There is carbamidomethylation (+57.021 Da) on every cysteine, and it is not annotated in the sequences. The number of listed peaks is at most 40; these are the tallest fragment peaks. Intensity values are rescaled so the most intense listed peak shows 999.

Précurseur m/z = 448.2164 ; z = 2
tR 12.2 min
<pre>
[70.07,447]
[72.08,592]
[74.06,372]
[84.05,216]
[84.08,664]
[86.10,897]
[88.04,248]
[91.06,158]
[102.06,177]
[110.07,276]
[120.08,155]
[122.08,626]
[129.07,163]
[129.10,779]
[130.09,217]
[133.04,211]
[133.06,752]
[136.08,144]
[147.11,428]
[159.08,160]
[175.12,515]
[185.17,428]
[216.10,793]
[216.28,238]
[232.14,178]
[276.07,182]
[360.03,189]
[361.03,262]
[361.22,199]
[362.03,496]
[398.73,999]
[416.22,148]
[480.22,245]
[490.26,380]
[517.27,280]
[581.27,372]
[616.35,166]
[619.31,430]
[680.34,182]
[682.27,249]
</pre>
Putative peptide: TNVTAM(+15.99)SR
Probability correct: 90%
Theoretical neutral mass: 894.4229 Da | Precursor error: -5.2 ppm | Explained intensity: 25% | Bond coverage: 4 of 7 | Protein's organism: Giardia duodenalis
Identified fragments: 216.10 is b2, 72.08 is immonium V, 175.12 is y1, 581.27 is y5, 74.06 is a1, 517.27 is y5-CH4SO, 480.22 is y4, 680.34 is y6, 616.35 is y6-CH4SO, 416.22 is b4

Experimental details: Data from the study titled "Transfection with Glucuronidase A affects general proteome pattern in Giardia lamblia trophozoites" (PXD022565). The sample material stems from Giardia duodenalis assemblage B. Sample conditions: strain: WBC6; material: trophozoites; genotype: wild type (untransfected); medium: modified TYI-S-33. Digestion was done with trypsin. Acquired on Q Exactive HF with HCD.